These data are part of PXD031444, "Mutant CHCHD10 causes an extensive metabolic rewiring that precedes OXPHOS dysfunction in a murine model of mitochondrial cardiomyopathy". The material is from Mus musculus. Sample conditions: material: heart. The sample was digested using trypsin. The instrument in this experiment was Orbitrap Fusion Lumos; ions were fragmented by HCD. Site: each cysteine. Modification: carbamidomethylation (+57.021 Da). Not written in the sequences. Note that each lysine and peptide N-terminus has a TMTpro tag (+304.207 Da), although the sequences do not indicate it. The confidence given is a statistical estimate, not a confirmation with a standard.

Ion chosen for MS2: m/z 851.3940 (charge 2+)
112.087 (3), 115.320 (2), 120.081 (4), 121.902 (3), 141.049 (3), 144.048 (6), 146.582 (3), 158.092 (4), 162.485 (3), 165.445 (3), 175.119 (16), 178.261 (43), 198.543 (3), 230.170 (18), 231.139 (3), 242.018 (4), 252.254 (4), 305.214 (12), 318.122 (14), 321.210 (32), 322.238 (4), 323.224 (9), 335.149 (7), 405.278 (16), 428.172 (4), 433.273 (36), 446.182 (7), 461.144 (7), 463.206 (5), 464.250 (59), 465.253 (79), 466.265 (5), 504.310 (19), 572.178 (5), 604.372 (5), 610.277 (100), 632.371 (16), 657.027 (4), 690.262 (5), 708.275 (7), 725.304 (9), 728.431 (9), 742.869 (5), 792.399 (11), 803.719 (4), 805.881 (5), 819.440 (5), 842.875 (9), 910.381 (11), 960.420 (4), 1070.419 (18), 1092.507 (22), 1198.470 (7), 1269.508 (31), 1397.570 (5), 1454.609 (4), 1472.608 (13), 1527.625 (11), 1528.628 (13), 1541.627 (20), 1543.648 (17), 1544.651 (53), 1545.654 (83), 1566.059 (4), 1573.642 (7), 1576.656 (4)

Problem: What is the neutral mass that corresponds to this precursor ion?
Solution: The value is 1700.773 Da, the product of (m/z − 1.00728) and 2.

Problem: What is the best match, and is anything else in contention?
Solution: {"QAQCGQDFQCR": "99%"}

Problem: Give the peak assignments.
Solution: 112.087 [imm R-NH3]; 120.081 [imm F]; 158.092 [y(1)-NH3]; 175.119 [y(1)]; 305.214 [cleaved tag]; 318.122 [y(2)-NH3]; 335.149 [y(2)]; 405.278 [a(1)]; 433.273 [b(1)]; 446.182 [y(3)-NH3]; 461.144 [int CGQD]; 463.206 [y(3)]; 504.310 [b(2)]; 604.372 [a(3)]; 610.277 [y(4)]; 632.371 [b(3)]; 708.275 [y(5)-NH3]; 725.304 [y(5)]; 792.399 [b(4)]; 842.875 [prec-NH3 2+]; 910.381 [y(7)]; 1070.419 [y(8)]; 1092.507 [b(7)]; 1198.470 [y(9)]; 1269.508 [y(10)]

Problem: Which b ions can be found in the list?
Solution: b1, b2, b3, b4 and b7.

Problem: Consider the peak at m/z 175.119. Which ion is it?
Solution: The ion y(1) gives the peak at m/z 175.119; it corresponds to the last residue (R), charge 1+.

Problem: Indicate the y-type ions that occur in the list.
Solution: y1, y2, y3, y4, y5, y7, y8, y9 and y10.

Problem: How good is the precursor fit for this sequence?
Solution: The computed m/z is 851.3915; the error is therefore +3.0 ppm.